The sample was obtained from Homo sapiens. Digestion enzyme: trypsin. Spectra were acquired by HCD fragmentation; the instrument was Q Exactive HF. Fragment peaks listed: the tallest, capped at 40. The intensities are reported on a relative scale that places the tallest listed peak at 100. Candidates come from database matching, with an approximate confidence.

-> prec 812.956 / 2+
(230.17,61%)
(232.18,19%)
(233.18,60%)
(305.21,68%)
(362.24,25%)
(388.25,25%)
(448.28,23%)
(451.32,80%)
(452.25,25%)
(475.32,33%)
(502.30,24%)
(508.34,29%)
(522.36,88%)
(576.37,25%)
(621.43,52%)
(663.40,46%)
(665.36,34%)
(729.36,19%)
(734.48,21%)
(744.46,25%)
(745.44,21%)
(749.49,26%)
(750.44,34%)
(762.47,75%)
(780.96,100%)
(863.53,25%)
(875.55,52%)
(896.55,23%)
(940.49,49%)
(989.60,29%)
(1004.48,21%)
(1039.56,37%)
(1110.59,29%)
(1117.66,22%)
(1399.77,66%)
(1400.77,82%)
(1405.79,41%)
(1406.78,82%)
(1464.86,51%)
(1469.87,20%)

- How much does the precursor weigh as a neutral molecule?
  The m/z less the proton mass (1.00728), all multiplied by 2, is 1623.897 Da.

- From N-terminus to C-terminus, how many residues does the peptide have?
  It has 8 residues.

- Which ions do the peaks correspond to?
  intact tag at 305.21; y1 at 451.32; b1 at 452.25; b2-CH4SO at 502.30; y2 at 522.36; y3 at 621.43; b3-CH4SO at 665.36; b3 at 729.36; y4 at 749.49; precursor-CH4SO++ at 780.96; y5 at 896.55; b5-CH4SO at 940.49; b5 at 1004.48; b6-CH4SO at 1039.56; b7-CH4SO at 1110.59

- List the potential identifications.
  1) (tmtpro)-M(ox)NYFQVAK(tmtpro), probability 0.99

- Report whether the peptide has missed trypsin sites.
  No site was missed.

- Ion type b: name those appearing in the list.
  b1, b3 and b5.

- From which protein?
  Ubiquitin carboxyl-terminal hydrolase 7 (USP7, Q93009), residues 817 to 824.